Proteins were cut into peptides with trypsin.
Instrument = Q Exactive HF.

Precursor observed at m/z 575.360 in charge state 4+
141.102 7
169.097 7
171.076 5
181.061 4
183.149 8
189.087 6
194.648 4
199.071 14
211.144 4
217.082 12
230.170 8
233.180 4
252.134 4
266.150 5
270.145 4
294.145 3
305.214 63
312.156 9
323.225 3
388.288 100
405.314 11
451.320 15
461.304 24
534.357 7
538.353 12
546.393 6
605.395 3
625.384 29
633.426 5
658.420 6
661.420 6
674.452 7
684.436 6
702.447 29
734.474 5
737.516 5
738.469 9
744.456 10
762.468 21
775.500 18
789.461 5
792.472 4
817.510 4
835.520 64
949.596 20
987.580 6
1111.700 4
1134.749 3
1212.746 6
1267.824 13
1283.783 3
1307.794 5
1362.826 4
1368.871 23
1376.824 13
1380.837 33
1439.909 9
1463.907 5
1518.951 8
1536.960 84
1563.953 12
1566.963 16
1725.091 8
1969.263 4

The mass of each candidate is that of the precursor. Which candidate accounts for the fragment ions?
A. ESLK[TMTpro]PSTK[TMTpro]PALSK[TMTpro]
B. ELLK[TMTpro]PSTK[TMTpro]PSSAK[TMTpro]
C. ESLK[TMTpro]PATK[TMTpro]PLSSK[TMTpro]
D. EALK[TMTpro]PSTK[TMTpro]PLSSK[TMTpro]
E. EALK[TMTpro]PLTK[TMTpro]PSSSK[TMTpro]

C (ESLK[TMTpro]PATK[TMTpro]PLSSK[TMTpro]). The number of matched b and y ions is 7 for A, 1 for B, 13 for C, 8 for D and 3 for E.

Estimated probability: 99%
Labelled peaks: y1 (451.32), y2 (538.35), y3 (625.38), y4 (738.47), y5 (835.52), y6 (1267.82), y7 (1368.87), y8 (1439.91), y9 (1536.96), y10 (1969.26), b2 (217.08), b4 (762.47), b8 (1463.91), y5-18 (817.51), y9-18 (1518.95), b2-18 (199.07), b3-18 (312.16), b4-18 (744.46), a2 (189.09), a4 (734.47), int. PA-28 (141.10), int. PA (169.10), int. PL-28 (183.15), int. PL (211.14), int. PAT-18 (252.13), int. PAT (270.15), int. TK[TMTpro] (534.36), int. LK[TMTpro] (546.39), int. ATK[TMTpro] (605.40), int. SLK[TMTpro] (633.43), int. K[TMTpro]PAT (702.45), tag ion (305.21)